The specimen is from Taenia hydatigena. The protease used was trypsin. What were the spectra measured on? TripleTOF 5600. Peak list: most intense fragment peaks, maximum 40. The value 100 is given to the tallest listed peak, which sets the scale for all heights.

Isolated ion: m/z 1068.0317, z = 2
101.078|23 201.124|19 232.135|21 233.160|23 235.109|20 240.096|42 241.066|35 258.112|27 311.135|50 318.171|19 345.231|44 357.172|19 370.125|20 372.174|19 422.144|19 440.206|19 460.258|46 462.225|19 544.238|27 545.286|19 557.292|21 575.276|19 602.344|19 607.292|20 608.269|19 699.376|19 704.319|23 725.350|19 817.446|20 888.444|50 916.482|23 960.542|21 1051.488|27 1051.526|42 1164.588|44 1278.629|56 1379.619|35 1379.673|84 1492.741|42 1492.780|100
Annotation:
- y3, 345.231
- y4, 460.258
- y5, 575.276
- y6, 704.319
- y8, 888.444
- y9, 1051.488
- y10, 1164.588
- y11, 1278.629
- y12, 1379.673
- y13, 1492.780
- b2, 258.112
- b5, 544.238
- b2-18, 240.096
- b3-18, 311.135
- internal YA, 235.109
Putative peptide: EQAQSVLTNLYALEDDLGR - 0.99
Modified residues: none
Elemental formula: C91H147N25O34
Calculated monoisotopic mass: 2134.0542 Da
Error: -2.5 ppm
Intensity explained: 53%
Backbone bonds with an ion: 12 of 18
Observed mass: 2134.049 Da
Residues the ladder does not order: E1-Q2, A3-S5, A12-L13, L17-R19